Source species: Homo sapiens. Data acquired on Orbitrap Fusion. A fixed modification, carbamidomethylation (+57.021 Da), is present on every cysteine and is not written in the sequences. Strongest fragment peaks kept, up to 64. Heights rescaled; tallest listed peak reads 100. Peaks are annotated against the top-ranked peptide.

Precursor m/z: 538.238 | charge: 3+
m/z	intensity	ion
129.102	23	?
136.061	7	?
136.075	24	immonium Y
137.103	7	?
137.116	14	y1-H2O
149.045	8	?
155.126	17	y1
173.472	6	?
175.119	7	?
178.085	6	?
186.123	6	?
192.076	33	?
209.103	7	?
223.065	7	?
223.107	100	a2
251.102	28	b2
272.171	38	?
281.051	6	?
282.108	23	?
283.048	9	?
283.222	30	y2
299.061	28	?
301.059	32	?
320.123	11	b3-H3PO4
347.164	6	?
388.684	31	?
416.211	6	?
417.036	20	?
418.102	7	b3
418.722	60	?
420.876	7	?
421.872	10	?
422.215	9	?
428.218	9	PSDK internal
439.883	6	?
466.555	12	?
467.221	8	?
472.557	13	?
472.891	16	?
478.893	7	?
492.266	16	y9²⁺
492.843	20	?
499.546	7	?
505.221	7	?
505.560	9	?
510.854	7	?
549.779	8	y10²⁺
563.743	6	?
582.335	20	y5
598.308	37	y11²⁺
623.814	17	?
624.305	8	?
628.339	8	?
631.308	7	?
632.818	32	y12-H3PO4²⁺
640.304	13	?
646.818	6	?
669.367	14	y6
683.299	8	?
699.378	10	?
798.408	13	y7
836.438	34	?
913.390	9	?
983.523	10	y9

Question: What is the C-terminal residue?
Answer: The residue is lysine (K).

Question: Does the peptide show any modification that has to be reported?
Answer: Yes, phosphorylation on S3 and a heavy SILAC label on K14.

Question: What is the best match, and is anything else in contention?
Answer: SYS[+79.9663]PDGKESPSDKK[+8.0142], 0.98

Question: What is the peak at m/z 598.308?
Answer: The peak at m/z 598.308 comes from y11²⁺, that is, the last 11 residues (PDGKESPSDKK), charge 2+.

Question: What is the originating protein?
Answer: Matrin-3 (MATR3, P43243), residues 596 to 609.

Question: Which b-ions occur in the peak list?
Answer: b2 and b3.

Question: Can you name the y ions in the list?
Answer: y1, y2, y5, y6, y7, y9, y10 and y11.